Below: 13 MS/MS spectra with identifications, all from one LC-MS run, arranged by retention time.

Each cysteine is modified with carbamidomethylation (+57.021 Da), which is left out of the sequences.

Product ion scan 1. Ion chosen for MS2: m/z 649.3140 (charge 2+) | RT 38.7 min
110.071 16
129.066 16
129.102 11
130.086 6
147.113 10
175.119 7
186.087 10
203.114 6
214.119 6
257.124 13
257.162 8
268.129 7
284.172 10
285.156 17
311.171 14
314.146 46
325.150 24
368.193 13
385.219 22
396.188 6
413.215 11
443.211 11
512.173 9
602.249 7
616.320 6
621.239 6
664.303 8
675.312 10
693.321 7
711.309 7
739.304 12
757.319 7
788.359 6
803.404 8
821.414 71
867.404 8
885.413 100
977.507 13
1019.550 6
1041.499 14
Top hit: GAQGVPEDM(+15.99)LHK (high)
From protein: Class II fructose-1,6-bisphosphate aldolase (fba, A0A857DMQ4) | Protein positions: 232-243 | Order not shown by the fragments: G1-A2, E7-L10
Peak assignments:
110.071 16 Imm-H
129.066 16 b2
129.102 11 y1-H2O
130.086 6 y1-NH3
147.113 10 y1
175.119 7 n/a
186.087 10 internal-QG
203.114 6 n/a
214.119 6 n/a
257.124 13 b3
257.162 8 n/a
268.129 7 n/a
284.172 10 y2
285.156 17 internal-QGV
311.171 14 n/a
314.146 46 b4
325.150 24 n/a
368.193 13 n/a
385.219 22 a5
396.188 6 b5-NH3
413.215 11 b5
443.211 11 y7^2+
512.173 9 n/a
602.249 7 internal-PEDM(+15.99)L
616.320 6 n/a
621.239 6 n/a
664.303 8 n/a
675.312 10 n/a
693.321 7 n/a
711.309 7 n/a
739.304 12 internal-PEDM(+15.99)LH
757.319 7 n/a
788.359 6 y6
803.404 8 n/a
821.414 71 y7-CH4SO
867.404 8 y7-H2O
885.413 100 y7
977.507 13 y9-CH4SO
1019.550 6 n/a
1041.499 14 y9

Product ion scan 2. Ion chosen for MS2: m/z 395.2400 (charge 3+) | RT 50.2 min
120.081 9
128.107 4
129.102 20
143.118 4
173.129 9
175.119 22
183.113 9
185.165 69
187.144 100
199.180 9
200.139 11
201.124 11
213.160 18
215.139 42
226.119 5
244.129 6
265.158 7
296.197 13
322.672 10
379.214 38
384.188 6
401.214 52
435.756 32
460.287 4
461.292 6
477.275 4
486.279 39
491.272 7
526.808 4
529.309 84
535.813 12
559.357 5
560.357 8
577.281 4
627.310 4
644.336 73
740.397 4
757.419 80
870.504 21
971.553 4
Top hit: IVTLLDKPER (high)
From protein: Hypoxanthine phosphoribosyltransferase (hpt, A0A857DIX6) | Protein positions: 124-133 | Order not shown by the fragments: P8-E9
Peak assignments:
120.081 9 n/a
128.107 4 n/a
129.102 20 n/a
143.118 4 n/a
173.129 9 internal-VT-CO
175.119 22 y1
183.113 9 internal-VT-H2O
185.165 69 a2
187.144 100 internal-TL-CO
199.180 9 n/a
200.139 11 n/a
201.124 11 internal-VT
213.160 18 b2
215.139 42 internal-TL
226.119 5 n/a
244.129 6 internal-DK
265.158 7 y4^2+
296.197 13 b3-H2O
322.672 10 y5^2+
379.214 38 y6^2+
384.188 6 y3-NH3
401.214 52 y3
435.756 32 y7^2+
460.287 4 n/a
461.292 6 n/a
477.275 4 y8-H2O^2+
486.279 39 y8^2+
491.272 7 n/a
526.808 4 y9-H2O^2+
529.309 84 y4
535.813 12 y9^2+
559.357 5 n/a
560.357 8 n/a
577.281 4 n/a
627.310 4 y5-NH3
644.336 73 y5
740.397 4 y6-NH3
757.419 80 y6
870.504 21 y7
971.553 4 y8

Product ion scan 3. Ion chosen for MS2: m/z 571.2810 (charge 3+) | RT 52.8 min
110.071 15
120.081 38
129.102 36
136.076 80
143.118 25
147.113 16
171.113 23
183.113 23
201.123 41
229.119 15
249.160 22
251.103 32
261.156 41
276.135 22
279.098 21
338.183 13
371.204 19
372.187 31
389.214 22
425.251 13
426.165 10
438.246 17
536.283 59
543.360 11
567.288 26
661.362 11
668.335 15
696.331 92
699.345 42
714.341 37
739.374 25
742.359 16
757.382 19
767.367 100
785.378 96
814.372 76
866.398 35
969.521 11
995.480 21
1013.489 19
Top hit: EVAREEAIDYFQNK (high)
From protein: Threonine--tRNA ligase (thrS, A0A857DG65) | Protein positions: 138-151 | Order not shown by the fragments: E1-V2, A3-E6
Peak assignments:
110.071 15 n/a
120.081 38 Imm-F
129.102 36 y1-H2O
136.076 80 Imm-Y
143.118 25 internal-VA-CO
147.113 16 y1
171.113 23 internal-VA
183.113 23 n/a
201.123 41 a2
229.119 15 b2
249.160 22 n/a
251.103 32 internal-DY-CO
261.156 41 y2
276.135 22 internal-FQ
279.098 21 internal-DY
338.183 13 n/a
371.204 19 y3-H2O
372.187 31 y3-NH3
389.214 22 y3
425.251 13 n/a
426.165 10 internal-DYF
438.246 17 b4-H2O
536.283 59 y4
543.360 11 n/a
567.288 26 b5-H2O
661.362 11 n/a
668.335 15 n/a
696.331 92 b6-H2O
699.345 42 y5
714.341 37 b6
739.374 25 n/a
742.359 16 y12^2+
757.382 19 a7
767.367 100 b7-H2O
785.378 96 b7
814.372 76 y6
866.398 35 n/a
969.521 11 n/a
995.480 21 b9-H2O
1013.489 19 b9

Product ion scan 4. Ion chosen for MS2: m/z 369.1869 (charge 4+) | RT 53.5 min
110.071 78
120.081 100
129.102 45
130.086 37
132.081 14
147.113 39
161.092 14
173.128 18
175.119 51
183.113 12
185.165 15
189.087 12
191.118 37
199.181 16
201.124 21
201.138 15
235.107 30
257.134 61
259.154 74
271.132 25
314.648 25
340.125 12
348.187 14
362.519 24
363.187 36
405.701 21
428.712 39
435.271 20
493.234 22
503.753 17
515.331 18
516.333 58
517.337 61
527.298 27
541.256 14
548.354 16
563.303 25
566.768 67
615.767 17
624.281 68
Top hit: ILDFEHSDWRR (high)
From protein: Glyceraldehyde-3-phosphate dehydrogenase (gap, A0A857DIQ6) | Protein positions: 188-198 | Order not shown by the fragments: H6-D8, W9-R10
Peak assignments:
110.071 78 Imm-H
120.081 100 Imm-F
129.102 45 n/a
130.086 37 n/a
132.081 14 n/a
147.113 39 n/a
161.092 14 n/a
173.128 18 n/a
175.119 51 y1
183.113 12 n/a
185.165 15 n/a
189.087 12 n/a
191.118 37 n/a
199.181 16 a2
201.124 21 n/a
201.138 15 n/a
235.107 30 n/a
257.134 61 n/a
259.154 74 y3^2+
271.132 25 n/a
314.648 25 n/a
340.125 12 internal-HSD
348.187 14 n/a
362.519 24 n/a
363.187 36 n/a
405.701 21 n/a
428.712 39 y6^2+
435.271 20 n/a
493.234 22 y7^2+
503.753 17 n/a
515.331 18 n/a
516.333 58 n/a
517.337 61 n/a
527.298 27 n/a
541.256 14 n/a
548.354 16 n/a
563.303 25 n/a
566.768 67 y8^2+
615.767 17 y9-NH3^2+
624.281 68 y9^2+

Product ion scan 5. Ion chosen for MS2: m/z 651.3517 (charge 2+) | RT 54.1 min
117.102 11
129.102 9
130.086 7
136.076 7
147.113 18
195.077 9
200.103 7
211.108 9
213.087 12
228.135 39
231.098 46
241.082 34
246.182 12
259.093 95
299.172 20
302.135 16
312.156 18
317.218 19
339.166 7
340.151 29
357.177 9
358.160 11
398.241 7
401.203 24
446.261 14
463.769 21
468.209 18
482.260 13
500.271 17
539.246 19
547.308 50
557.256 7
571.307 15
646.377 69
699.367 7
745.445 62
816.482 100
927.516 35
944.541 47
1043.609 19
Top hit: EEVQAVVTEAVK (high)
From protein: 4-hydroxy-3-methylbut-2-enyl diphosphate reductase (ispH, A0A857DK34) | Protein positions: 399-410 | Order not shown by the fragments: none
Peak assignments:
117.102 11 n/a
129.102 9 y1-H2O
130.086 7 y1-NH3
136.076 7 n/a
147.113 18 y1
195.077 9 n/a
200.103 7 internal-QA
211.108 9 n/a
213.087 12 n/a
228.135 39 internal-VQ
231.098 46 a2
241.082 34 b2-H2O
246.182 12 y2
259.093 95 b2
299.172 20 internal-VQA
302.135 16 internal-TEA
312.156 18 n/a
317.218 19 y3
339.166 7 internal-EVQ-H2O
340.151 29 b3-H2O
357.177 9 internal-EVQ
358.160 11 b3
398.241 7 internal-VQAV
401.203 24 internal-VTEA
446.261 14 y4
463.769 21 y9-H2O^2+
468.209 18 b4-H2O
482.260 13 n/a
500.271 17 n/a
539.246 19 b5-H2O
547.308 50 y5
557.256 7 b5
571.307 15 n/a
646.377 69 y6
699.367 7 n/a
745.445 62 y7
816.482 100 y8
927.516 35 y9-NH3
944.541 47 y9
1043.609 19 y10

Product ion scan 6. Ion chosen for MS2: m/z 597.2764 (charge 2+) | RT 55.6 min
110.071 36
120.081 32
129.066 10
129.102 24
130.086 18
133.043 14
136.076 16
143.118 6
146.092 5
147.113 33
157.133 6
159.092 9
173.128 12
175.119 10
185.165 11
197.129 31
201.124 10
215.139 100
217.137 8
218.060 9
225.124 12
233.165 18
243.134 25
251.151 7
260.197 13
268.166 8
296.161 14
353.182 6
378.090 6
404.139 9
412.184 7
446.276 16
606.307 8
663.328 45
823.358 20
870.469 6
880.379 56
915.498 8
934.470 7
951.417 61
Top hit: ELAGCGCWLK (high)
From protein: Orotidine 5'-phosphate decarboxylase (pyrF, A0A857DK19) | Protein positions: 29-38 | Order not shown by the fragments: E1-L2
Peak assignments:
110.071 36 n/a
120.081 32 n/a
129.066 10 internal-AG
129.102 24 y1-H2O
130.086 18 y1-NH3
133.043 14 Imm-C(cam)
136.076 16 n/a
143.118 6 n/a
146.092 5 n/a
147.113 33 y1
157.133 6 n/a
159.092 9 Imm-W
173.128 12 n/a
175.119 10 n/a
185.165 11 n/a
197.129 31 n/a
201.124 10 n/a
215.139 100 a2
217.137 8 n/a
218.060 9 internal-GC
225.124 12 b2-H2O
233.165 18 n/a
243.134 25 b2
251.151 7 n/a
260.197 13 y2
268.166 8 n/a
296.161 14 b3-H2O
353.182 6 b4-H2O
378.090 6 internal-CGC
404.139 9 internal-GCW
412.184 7 y6^2+
446.276 16 y3
606.307 8 y4
663.328 45 y5
823.358 20 y6
870.469 6 n/a
880.379 56 y7
915.498 8 n/a
934.470 7 n/a
951.417 61 y8

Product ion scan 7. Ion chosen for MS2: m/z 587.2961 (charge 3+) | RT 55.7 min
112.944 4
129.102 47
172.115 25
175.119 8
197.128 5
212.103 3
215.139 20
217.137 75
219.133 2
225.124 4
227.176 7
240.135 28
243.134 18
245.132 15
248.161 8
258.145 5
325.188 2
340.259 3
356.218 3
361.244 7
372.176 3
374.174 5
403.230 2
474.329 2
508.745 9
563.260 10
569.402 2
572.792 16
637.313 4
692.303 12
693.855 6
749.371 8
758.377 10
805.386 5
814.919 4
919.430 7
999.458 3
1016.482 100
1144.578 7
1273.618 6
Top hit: MLEIEKPNIECVER (high)
From protein: DNA-directed RNA polymerase subunit alpha (rpoA, A0A857DEH5) | Protein positions: 1-14 | Order not shown by the fragments: V12-E13
Peak assignments:
112.944 4 n/a
129.102 47 n/a
172.115 25 n/a
175.119 8 y1
197.128 5 n/a
212.103 3 internal-PN
215.139 20 internal-LE-CO
217.137 75 a2
219.133 2 n/a
225.124 4 internal-LE-H2O
227.176 7 n/a
240.135 28 internal-EK-H2O
243.134 18 internal-LE
245.132 15 b2
248.161 8 n/a
258.145 5 internal-EK
325.188 2 internal-PNI
340.259 3 n/a
356.218 3 internal-LEI
361.244 7 n/a
372.176 3 internal-EIE
374.174 5 b3
403.230 2 y3
474.329 2 n/a
508.745 9 y8^2+
563.260 10 y4
569.402 2 n/a
572.792 16 y9^2+
637.313 4 y10^2+
692.303 12 y5
693.855 6 y11^2+
749.371 8 y12-H2O^2+
758.377 10 y12^2+
805.386 5 y6
814.919 4 y13^2+
919.430 7 y7
999.458 3 y8-NH3
1016.482 100 y8
1144.578 7 y9
1273.618 6 y10

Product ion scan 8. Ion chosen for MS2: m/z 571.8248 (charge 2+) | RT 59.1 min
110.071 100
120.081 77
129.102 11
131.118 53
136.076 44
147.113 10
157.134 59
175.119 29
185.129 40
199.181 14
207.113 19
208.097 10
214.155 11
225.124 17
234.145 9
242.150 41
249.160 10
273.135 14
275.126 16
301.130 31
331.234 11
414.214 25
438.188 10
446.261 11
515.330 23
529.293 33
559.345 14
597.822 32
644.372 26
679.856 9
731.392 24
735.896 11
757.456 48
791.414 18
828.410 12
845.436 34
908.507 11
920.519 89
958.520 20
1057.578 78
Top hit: ALLNGDIDLAK (high)
From protein: Riboflavin biosynthesis protein (GQ588_05930, A0A857DHP4) | Protein positions: 168-178 | Order not shown by the fragments: A1-L2, G5-D6, L9-A10
Peak assignments:
110.071 100 n/a
120.081 77 n/a
129.102 11 y1-H2O
131.118 53 n/a
136.076 44 n/a
147.113 10 y1
157.134 59 a2
175.119 29 n/a
185.129 40 b2
199.181 14 n/a
207.113 19 n/a
208.097 10 n/a
214.155 11 n/a
225.124 17 n/a
234.145 9 n/a
242.150 41 n/a
249.160 10 n/a
273.135 14 n/a
275.126 16 n/a
301.130 31 n/a
331.234 11 y3
414.214 25 y8-H2O^2+
438.188 10 n/a
446.261 11 y4
515.330 23 n/a
529.293 33 n/a
559.345 14 y5
597.822 32 n/a
644.372 26 n/a
679.856 9 n/a
731.392 24 y7
735.896 11 n/a
757.456 48 n/a
791.414 18 n/a
828.410 12 y8-NH3
845.436 34 y8
908.507 11 n/a
920.519 89 n/a
958.520 20 y9
1057.578 78 n/a
Apparently also in the isolation window: LQIYHHYLENILR/3 at m/z 571.31, with y1 175.119, b2 242.150, y4 515.330, y5 644.372, y6 757.456, y7 920.519, y8 1057.578

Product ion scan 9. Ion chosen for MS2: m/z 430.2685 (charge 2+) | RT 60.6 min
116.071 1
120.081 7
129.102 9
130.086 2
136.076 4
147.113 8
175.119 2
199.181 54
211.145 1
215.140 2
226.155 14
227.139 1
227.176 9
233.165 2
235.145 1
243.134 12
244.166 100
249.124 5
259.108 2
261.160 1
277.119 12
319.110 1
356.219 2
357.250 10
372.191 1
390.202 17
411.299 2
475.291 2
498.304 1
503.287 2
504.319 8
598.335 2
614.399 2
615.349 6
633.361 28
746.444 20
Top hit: IIEFLPK (fairly high)
From protein: Anti-sigma factor antagonist (GQ588_07090, A0A857DIT9) | Protein positions: 95-101 | Order not shown by the fragments: none
Peak assignments:
116.071 1 n/a
120.081 7 Imm-F
129.102 9 y1-H2O
130.086 2 y1-NH3
136.076 4 n/a
147.113 8 y1
175.119 2 n/a
199.181 54 a2
211.145 1 internal-LP
215.140 2 internal-IE-CO
226.155 14 y2-H2O
227.139 1 y2-NH3
227.176 9 b2
233.165 2 internal-FL-CO
235.145 1 n/a
243.134 12 internal-IE
244.166 100 y2
249.124 5 internal-EF-CO
259.108 2 internal-EF-H2O
261.160 1 internal-FL
277.119 12 internal-EF
319.110 1 n/a
356.219 2 b3
357.250 10 y3
372.191 1 internal-IEF-H2O
390.202 17 internal-IEF
411.299 2 n/a
475.291 2 a4
498.304 1 n/a
503.287 2 b4
504.319 8 y4
598.335 2 n/a
614.399 2 n/a
615.349 6 y5-H2O
633.361 28 y5
746.444 20 y6

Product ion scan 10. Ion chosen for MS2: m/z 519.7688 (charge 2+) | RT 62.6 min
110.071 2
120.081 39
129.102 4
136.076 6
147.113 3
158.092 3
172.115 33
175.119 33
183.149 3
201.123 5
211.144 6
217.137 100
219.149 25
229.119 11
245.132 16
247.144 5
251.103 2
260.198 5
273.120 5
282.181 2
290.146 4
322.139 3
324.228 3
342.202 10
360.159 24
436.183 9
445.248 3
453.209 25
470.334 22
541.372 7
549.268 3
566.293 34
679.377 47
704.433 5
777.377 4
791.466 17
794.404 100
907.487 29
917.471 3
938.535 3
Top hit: MLDLLYDR (high)
From protein: NAD(P)H nitroreductase (GQ588_08555, A0A857DJP0) | Protein positions: 10-17 | Order not shown by the fragments: none
Peak assignments:
110.071 2 n/a
120.081 39 n/a
129.102 4 n/a
136.076 6 Imm-Y
147.113 3 n/a
158.092 3 y1-NH3
172.115 33 n/a
175.119 33 y1
183.149 3 n/a
201.123 5 internal-LD-CO
211.144 6 n/a
217.137 100 a2
219.149 25 n/a
229.119 11 internal-LD
245.132 16 b2
247.144 5 n/a
251.103 2 n/a
260.198 5 n/a
273.120 5 y2-NH3
282.181 2 n/a
290.146 4 y2
322.139 3 n/a
324.228 3 n/a
342.202 10 internal-LDL
360.159 24 b3
436.183 9 y3-NH3
445.248 3 n/a
453.209 25 y3
470.334 22 n/a
541.372 7 n/a
549.268 3 y4-NH3
566.293 34 y4
679.377 47 y5
704.433 5 n/a
777.377 4 y6-NH3
791.466 17 n/a
794.404 100 y6
907.487 29 y7
917.471 3 n/a
938.535 3 n/a
Apparently also in the isolation window: VFSYAPLLK/2 at m/z 519.31, with y1 147.113, b2 247.144, y2 260.198, y4 470.334, y5 541.372, y6 704.433, y7 791.466, y8 938.535

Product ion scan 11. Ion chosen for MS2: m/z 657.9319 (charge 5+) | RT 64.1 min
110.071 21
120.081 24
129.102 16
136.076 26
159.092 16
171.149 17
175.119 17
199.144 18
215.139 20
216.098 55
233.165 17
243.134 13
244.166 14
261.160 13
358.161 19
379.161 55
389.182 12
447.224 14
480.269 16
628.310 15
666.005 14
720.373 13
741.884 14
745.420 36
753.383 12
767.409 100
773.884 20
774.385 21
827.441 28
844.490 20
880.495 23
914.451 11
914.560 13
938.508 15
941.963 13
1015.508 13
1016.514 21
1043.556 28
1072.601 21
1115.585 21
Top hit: IFAPYQINDEVLGAAHPEAIVM(+15.99)HCLPAHR (fairly high)
From protein: Ornithine carbamoyltransferase (argF, A0A857DND0) | Protein positions: 251-279 | Order not shown by the fragments: I1-F2, A3-Q6, I7-V11, G13-H16, P17-H23, C24-L25, P26-H28
Peak assignments:
110.071 21 Imm-H
120.081 24 Imm-F
129.102 16 n/a
136.076 26 Imm-Y
159.092 16 n/a
171.149 17 n/a
175.119 17 y1
199.144 18 n/a
215.139 20 n/a
216.098 55 n/a
233.165 17 a2
243.134 13 n/a
244.166 14 n/a
261.160 13 b2
358.161 19 n/a
379.161 55 n/a
389.182 12 internal-PYQ
447.224 14 n/a
480.269 16 y4
628.310 15 y17^3+
666.005 14 y18^3+
720.373 13 b6
741.884 14 y13-CH4SO^2+
745.420 36 n/a
753.383 12 y6
767.409 100 n/a
773.884 20 y13^2+
774.385 21 y13^2+ iso1
827.441 28 n/a
844.490 20 n/a
880.495 23 n/a
914.451 11 n/a
914.560 13 n/a
938.508 15 n/a
941.963 13 y17^2+
1015.508 13 n/a
1016.514 21 n/a
1043.556 28 n/a
1072.601 21 n/a
1115.585 21 n/a
Apparently also in the isolation window: IEDLVLEQLSR/2 at m/z 657.87, with b2 243.134, b3 358.161, y6 745.420, y7 844.490, y9 1072.601

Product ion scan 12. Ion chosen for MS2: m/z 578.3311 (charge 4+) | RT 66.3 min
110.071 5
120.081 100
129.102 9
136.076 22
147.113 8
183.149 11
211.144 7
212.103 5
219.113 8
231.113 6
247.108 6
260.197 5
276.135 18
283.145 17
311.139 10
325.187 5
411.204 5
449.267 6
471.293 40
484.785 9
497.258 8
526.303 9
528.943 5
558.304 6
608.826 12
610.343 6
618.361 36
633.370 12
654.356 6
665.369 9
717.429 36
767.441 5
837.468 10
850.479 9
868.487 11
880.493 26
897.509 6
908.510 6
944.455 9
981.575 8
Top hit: ATLRPDLTILTM(+15.99)AGVLEARPR (fairly high)
From protein: CBS domain-containing protein (GQ588_03360, A0A857DGV8) | Protein positions: 34-54 | Order not shown by the fragments: A1-D6, G14-R21
Peak assignments:
110.071 5 n/a
120.081 100 n/a
129.102 9 n/a
136.076 22 n/a
147.113 8 n/a
183.149 11 n/a
211.144 7 n/a
212.103 5 n/a
219.113 8 n/a
231.113 6 n/a
247.108 6 n/a
260.197 5 n/a
276.135 18 n/a
283.145 17 n/a
311.139 10 n/a
325.187 5 n/a
411.204 5 n/a
449.267 6 y8^2+
471.293 40 n/a
484.785 9 y9^2+
497.258 8 n/a
526.303 9 y10-CH4SO^2+
528.943 5 n/a
558.304 6 y10^2+
608.826 12 y11^2+
610.343 6 y5-H2O
618.361 36 n/a
633.370 12 y12-CH4SO^2+
654.356 6 b6
665.369 9 y12^2+
717.429 36 n/a
767.441 5 b7
837.468 10 n/a
850.479 9 b8-H2O
868.487 11 b8
880.493 26 y8-NH3
897.509 6 n/a
908.510 6 n/a
944.455 9 n/a
981.575 8 b9
Apparently also in the isolation window: GAFYVFPNIK/2 at m/z 578.31, with y1 147.113, y2 260.197, b3 276.135, y4 471.293, y5 618.361, y6 717.429

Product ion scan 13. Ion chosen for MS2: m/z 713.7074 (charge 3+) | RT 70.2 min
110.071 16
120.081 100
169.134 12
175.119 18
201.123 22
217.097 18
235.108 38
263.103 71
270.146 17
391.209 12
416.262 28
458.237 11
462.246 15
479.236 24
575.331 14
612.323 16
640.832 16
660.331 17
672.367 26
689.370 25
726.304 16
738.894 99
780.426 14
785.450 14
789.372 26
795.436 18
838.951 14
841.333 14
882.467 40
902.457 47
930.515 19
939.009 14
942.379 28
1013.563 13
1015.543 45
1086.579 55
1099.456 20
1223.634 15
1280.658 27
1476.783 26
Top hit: FDISSLPVGHAILEEDVAAR (high)
From protein: Methyl-accepting chemotaxis protein (GQ588_14545, A0A857DMX6) | Protein positions: 150-169 | Order not shown by the fragments: F1-D2, P7-V8, E15-D16, V17-A19
Peak assignments:
110.071 16 Imm-H
120.081 100 Imm-F
169.134 12 n/a
175.119 18 y1
201.123 22 internal-IS
217.097 18 n/a
235.108 38 a2
263.103 71 b2
270.146 17 n/a
391.209 12 internal-PVGH
416.262 28 y4
458.237 11 n/a
462.246 15 internal-PVGHA
479.236 24 n/a
575.331 14 internal-PVGHAI
612.323 16 y11^2+
640.832 16 y12^2+
660.331 17 y6
672.367 26 n/a
689.370 25 n/a
726.304 16 n/a
738.894 99 y14^2+
780.426 14 n/a
785.450 14 n/a
789.372 26 y7
795.436 18 y15^2+
838.951 14 y16^2+
841.333 14 n/a
882.467 40 y17^2+
902.457 47 y8
930.515 19 n/a
939.009 14 y18^2+
942.379 28 n/a
1013.563 13 n/a
1015.543 45 y9
1086.579 55 y10
1099.456 20 n/a
1223.634 15 y11
1280.658 27 y12
1476.783 26 y14
Apparently also in the isolation window: LPIDVNQMNVDLLTISSHK/3 at m/z 713.05, with y4 458.237, y6 672.367, b7 780.426, y7 785.450, y9 1013.563

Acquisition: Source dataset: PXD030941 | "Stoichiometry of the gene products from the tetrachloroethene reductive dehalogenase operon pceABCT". Organism(s): Dehalobacter restrictus. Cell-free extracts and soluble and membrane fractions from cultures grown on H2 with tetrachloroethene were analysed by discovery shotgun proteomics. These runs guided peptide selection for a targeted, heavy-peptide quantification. Cleaved with trypsin. Precursors were fragmented using HCD; instrument: Orbitrap Exploris 480.